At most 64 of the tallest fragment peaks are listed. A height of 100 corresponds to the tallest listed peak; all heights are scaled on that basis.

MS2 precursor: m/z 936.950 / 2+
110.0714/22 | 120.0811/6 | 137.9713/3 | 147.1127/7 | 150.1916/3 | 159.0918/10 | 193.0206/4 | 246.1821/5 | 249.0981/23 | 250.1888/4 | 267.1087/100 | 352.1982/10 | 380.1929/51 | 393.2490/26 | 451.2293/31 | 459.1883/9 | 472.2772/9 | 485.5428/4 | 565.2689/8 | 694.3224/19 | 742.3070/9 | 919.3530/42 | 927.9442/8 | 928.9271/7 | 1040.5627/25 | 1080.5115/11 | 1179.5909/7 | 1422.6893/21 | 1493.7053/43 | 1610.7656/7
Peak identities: y(1) +K = 147.1127; y(2) +V = 246.1821; y(3) +F = 393.2490; y(9) = 1080.5115; y(10) +V = 1179.5909; y(12) +NE = 1422.6893; y(13) +A = 1493.7053; b(2) +[+42.0106]-SH = 267.1087; b(3) +I = 380.1929; b(4) +A = 451.2293; b(5) +N = 565.2689; b(6) +E = 694.3224; b(2)-H2O = 249.0981; a(3) = 352.1982; p-H2O++ = 927.9442; H immonium = 110.0714; F immonium = 120.0811
Candidate: [+42.0106]-SHIANEVEENDSIFVK
Chance of being right: 99%
Calculated monoisotopic mass: 1871.8901 Da
Matched intensity: 75%
Order not shown by the fragments: S1-H2, E8-I13

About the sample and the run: Sample species: Homo sapiens. Proteins were subjected to digestion with trypsin. The fragments were produced by HCD.